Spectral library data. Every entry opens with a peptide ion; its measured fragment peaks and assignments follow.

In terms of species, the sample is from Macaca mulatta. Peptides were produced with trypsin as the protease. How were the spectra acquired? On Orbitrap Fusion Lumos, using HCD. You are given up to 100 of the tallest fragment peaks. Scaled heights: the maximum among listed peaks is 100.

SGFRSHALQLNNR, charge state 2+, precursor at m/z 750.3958
138.055/17.0%
147.183/4.5%
175.118/18.3% (y_1)
178.214/52.5%
181.649/4.6%
182.233/4.6%
186.075/5.8%
200.938/5.1%
204.086/8.3%
272.135/6.2% (y_2-NH3)
448.231/7.1% (b_4)
492.750/10.0% (b_9++)
516.294/7.5% (y_4)
535.266/8.5% (b_5)
698.342/6.5%
716.349/6.2%
733.370/18.9%
733.885/8.1%
735.391/14.0%
741.391/26.3% (precursor-H2O++)
741.884/100.0% (precursor-NH3++)
743.357/10.4% (b_7)
828.463/21.8% (y_7)
965.523/15.2% (y_8)
984.502/14.5% (b_9)
1052.556/21.4% (y_9)
1325.682/12.3% (b_12)
Estimated probability: 99%